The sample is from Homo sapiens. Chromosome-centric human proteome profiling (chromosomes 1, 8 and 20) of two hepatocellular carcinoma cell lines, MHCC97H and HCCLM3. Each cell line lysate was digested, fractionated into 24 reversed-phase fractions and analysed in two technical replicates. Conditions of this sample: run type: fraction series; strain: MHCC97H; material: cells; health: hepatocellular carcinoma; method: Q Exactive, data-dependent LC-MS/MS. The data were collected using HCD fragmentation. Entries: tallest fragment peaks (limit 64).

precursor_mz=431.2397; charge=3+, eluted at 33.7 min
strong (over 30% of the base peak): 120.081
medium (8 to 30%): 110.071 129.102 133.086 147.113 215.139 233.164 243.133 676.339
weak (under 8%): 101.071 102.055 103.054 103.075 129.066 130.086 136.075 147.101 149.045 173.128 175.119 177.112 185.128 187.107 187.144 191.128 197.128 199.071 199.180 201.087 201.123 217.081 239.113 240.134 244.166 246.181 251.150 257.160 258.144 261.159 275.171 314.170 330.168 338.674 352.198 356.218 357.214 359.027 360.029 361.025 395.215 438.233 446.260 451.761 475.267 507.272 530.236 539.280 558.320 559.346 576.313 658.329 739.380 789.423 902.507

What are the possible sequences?
FLEILHTYQK, 0.99

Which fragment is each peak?
| m/z | ion |
|---|---|
| 147.113 | y1+ |
| 275.171 | y2+ |
| 438.233 | y3+ |
| 539.280 | y4+ |
| 676.339 | y5+ |
| 338.674 | y5++ |
| 789.423 | y6+ |
| 395.215 | y6++ |
| 902.507 | y7+ |
| 451.761 | y7++ |
| 261.159 | b2+ |
| 129.102 | y1-H2O+ |
| 130.086 | y1-NH3+ |
| 257.160 | y2-H2O+ |
| 258.144 | y2-NH3+ |
| 658.329 | y5-H2O+ |
| 507.272 | y8-H2O++ |
| 233.164 | a2+ |
| 215.139 | int LE-CO |
| 239.113 | int HT |
| 243.133 | int LE |
| 251.150 | int LH |
| 352.198 | int LHT |
| 356.218 | int LEI |
| 530.236 | int HTYQ |
| 101.071 | Imm-Q |
| 102.055 | Imm-E |
| 110.071 | Imm-H |
| 120.081 | Imm-F |
| 136.075 | Imm-Y |

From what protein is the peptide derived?
Paired amphipathic helix protein Sin3a (SIN3A, Q96ST3), residues 328 to 337 (not unique: other genes encoding it, 1).

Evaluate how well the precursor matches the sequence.
The expected m/z is 431.2397, making the error 0.0 ppm.

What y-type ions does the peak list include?
y1, y2, y3, y4, y5, y6 and y7.